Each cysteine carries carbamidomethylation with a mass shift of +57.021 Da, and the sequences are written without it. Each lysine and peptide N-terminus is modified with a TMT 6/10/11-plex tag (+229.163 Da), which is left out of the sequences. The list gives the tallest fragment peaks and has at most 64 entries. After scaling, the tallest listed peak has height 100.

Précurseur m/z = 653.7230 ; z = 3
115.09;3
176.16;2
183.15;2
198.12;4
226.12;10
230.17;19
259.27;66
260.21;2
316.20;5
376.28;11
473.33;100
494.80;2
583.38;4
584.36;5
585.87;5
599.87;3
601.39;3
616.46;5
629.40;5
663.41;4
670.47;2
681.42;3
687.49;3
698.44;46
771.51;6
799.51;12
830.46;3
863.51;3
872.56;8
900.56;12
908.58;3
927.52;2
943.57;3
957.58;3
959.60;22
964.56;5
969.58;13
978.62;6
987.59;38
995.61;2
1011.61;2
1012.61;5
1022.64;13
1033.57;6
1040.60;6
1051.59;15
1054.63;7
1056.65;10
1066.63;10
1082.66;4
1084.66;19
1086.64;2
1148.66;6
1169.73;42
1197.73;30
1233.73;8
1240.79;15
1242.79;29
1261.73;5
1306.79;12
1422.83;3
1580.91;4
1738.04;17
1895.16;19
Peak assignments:
376.28 y1 +K
473.33 y2 +P
601.39 y3 +Q
698.44 y4 +P
908.58 y6 +PI
995.61 y7 +S
863.51 b3 +M(+15.99)KE
964.56 b4 +T
1051.59 b5 +S
1261.73 b7 +PI
583.38 y3-18
584.36 y3-17
681.42 y4-17
670.47 b2-64
799.51 b3-64
900.56 b4-64
987.59 b5-64
1033.57 b5-18
1197.73 b7-64
1233.73 a7
230.17 cleaved tag
Call: M(+15.99)KETSPIPQPK (0.99)
PTMs: oxidation on M1
Formula: C79[13C]12H154N17[15N]3O24S
Cleavages seen: 7 of 10
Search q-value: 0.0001
From protein: Bifunctional cytochrome P450/NADPH--P450 reductase 1 (cypD, O08394)
Position in protein: 1-11
Taxon: Bacillus subtilis
Residues whose order the peaks leave open: M1-E3, P6-I7

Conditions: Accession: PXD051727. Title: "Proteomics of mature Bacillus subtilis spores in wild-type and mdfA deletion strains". Origin (species): Bacillus subtilis PY79. Experimental condition: strain: PY79; material: mature spores; extract: high pH reversed-phase peptide fraction; fraction: 5. Digested with trypsin. Instrument = Orbitrap Fusion.